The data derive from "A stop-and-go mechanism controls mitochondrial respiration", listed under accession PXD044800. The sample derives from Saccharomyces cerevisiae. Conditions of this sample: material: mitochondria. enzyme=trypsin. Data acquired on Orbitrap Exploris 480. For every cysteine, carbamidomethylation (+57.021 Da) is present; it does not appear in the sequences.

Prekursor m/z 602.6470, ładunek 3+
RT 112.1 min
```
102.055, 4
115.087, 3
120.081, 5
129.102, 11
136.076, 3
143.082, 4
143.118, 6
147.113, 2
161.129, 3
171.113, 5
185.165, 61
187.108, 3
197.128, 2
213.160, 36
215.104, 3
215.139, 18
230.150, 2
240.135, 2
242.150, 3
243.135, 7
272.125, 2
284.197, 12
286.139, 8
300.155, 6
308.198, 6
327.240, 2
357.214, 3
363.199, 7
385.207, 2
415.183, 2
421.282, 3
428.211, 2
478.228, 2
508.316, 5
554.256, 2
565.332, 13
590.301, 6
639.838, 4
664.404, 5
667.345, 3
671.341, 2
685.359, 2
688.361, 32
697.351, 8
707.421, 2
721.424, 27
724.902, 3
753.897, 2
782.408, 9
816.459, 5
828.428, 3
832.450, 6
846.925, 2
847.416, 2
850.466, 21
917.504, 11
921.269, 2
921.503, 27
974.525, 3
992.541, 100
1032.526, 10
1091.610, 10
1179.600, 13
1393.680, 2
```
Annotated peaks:
363.199 → y3
478.228 → y4
688.361 → y6
816.459 → y7
917.504 → y8
1032.526 → y9
1179.600 → y10
590.301 → y10^2
639.838 → y11^2
1393.680 → y12
697.351 → y12^2
753.897 → y13^2
782.408 → y14^2
846.925 → y15^2
243.135 → b2
300.155 → b3
671.341 → y6-NH3
215.139 → a2
286.139 → int GID
385.207 → int GIDV
415.183 → int EGID
102.055 → Imm-E
120.081 → Imm-F
Candidate peptides:
#1 LEGIDVFDTKPLDSSR[Methyl] (75%)
#2 LEGIDVFDTKPLD[Methyl]SSR (10%)
Measured neutral mass: 1804.919 Da